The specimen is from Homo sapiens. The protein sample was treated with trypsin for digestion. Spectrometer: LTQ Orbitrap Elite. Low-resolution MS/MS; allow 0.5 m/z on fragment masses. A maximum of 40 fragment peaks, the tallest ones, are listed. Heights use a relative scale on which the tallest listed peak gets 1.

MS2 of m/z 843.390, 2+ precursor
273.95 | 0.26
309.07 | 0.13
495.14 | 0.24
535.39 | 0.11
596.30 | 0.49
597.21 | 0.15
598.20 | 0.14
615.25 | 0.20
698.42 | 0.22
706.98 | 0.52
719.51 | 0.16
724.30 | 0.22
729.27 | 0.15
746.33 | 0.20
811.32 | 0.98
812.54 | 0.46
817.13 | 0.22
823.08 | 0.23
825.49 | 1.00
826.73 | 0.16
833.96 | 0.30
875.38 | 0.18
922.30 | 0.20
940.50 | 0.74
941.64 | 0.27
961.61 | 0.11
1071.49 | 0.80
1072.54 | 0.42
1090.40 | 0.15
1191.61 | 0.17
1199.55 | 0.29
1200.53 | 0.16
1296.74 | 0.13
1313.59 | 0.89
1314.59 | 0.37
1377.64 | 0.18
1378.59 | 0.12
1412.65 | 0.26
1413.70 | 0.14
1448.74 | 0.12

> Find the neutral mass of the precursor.
1684.765 Da, which is the difference m/z − 1.00728 multiplied by 2.

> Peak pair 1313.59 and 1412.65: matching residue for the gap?
The gap equals 99.06 and corresponds to valine (V), which has a residue mass of 99.07.

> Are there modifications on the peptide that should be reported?
Yes; a SILAC label on K15.

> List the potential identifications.
SWVNQMESQTGEASK(+4.03) (secure)

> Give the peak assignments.
y3: 309.07
y5: 495.14
y6: 596.30
y7: 724.30
y8: 811.32
y9: 940.50
y10: 1071.49
y11: 1199.55
y12: 1313.59
y13: 1412.65
y13++: 706.98
b5: 615.25
b6: 746.33
b7: 875.38
b9: 1090.40
b10: 1191.61
b12: 1377.64
b13: 1448.74
b6-NH3: 729.27
precursor-H2O++: 833.96
y9 isotope: 941.64
y10 isotope: 1072.54
y11 isotope: 1200.53
y12 isotope: 1314.59
b12 isotope: 1378.59
y13 isotope: 1413.70

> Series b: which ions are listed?
b5, b6, b7, b9, b10, b12 and b13.

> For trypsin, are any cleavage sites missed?
Count: 0.

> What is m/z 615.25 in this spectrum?
The identity of the m/z 615.25 peak is b5: the first 5 residues (SWVNQ), charge 1+.